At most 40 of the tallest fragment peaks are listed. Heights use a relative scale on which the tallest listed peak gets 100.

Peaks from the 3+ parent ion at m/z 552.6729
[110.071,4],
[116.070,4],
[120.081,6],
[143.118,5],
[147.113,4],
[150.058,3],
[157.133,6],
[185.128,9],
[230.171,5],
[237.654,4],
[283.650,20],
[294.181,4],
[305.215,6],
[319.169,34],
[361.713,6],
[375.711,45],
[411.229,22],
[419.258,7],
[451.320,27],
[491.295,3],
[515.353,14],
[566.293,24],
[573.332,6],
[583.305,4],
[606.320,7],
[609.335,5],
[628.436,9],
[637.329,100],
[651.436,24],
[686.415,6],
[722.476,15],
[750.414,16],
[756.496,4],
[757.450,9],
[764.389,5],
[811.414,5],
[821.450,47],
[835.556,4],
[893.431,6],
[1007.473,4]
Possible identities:
  [TMTpro]-GGM[Oxidation]ALALAVTK[TMTpro] - 99%
PTMs: a TMTpro tag on the N-terminus, oxidation on M3 and a TMTpro tag on K11
Calculated mass: 1654.9937 Da
Precursor mass error: +1.9 ppm
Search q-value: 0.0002
Protein match: RNA-binding protein RO60 (RO60, P10155)
Organism: Homo sapiens
Measured neutral mass: 1654.997 Da
Order not fixed by the main ion series: G1-G2, V9-T10
Fragment assignments: 637.329: b4, 821.450: b6, 451.320: y1, 651.436: y3, 566.293: b3, 750.414: b5, 722.476: y4, 757.450: b6-CH4SO, 185.128: internal-AL, 419.258: b2, 573.332: b4-CH4SO, 157.133: internal-AL-CO, 686.415: b5-CH4SO, 305.215: cleaved tag, 609.335: a4, 835.556: y5

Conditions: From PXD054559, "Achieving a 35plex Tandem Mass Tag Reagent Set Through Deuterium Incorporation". Organism: Homo sapiens. Sample conditions: material: cells. Enzymatic digestion was performed using trypsin. Ion dissociation was performed by HCD.